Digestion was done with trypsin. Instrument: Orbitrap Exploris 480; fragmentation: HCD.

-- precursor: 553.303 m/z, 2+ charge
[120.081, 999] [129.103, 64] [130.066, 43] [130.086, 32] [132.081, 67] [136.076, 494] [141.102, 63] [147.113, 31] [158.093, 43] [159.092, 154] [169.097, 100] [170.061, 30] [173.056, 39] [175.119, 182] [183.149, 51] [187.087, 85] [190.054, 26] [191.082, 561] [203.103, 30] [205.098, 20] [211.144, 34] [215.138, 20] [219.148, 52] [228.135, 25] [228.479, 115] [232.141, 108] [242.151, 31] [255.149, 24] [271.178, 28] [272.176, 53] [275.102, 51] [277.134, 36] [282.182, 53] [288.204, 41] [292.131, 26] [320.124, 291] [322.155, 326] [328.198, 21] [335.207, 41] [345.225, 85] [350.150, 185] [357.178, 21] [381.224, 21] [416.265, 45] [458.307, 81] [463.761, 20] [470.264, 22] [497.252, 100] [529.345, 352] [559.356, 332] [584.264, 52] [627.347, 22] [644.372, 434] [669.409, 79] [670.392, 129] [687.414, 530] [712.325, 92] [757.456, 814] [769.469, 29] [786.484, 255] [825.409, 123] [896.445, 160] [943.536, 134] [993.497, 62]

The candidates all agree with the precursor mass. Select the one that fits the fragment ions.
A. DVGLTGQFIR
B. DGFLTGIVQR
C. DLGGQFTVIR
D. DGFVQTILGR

Answer: D
Per candidate, the matched b and y ions number 2 for A, 4 for B, 2 for C and 9 for D.

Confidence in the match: confident, 99%
Annotated peaks: [(120.081, "imm F"), (158.093, "y1-NH3"), (173.056, "b2"), (175.119, "y1"), (232.141, "y2"), (271.178, "y5-H2O²⁺"), (292.131, "a3"), (320.124, "b3"), (328.198, "y3-NH3"), (335.207, "y6-H2O²⁺"), (345.225, "y3"), (458.307, "y4"), (559.356, "y5"), (669.409, "y6-H2O"), (670.392, "y6-NH3"), (687.414, "y6"), (786.484, "y7")]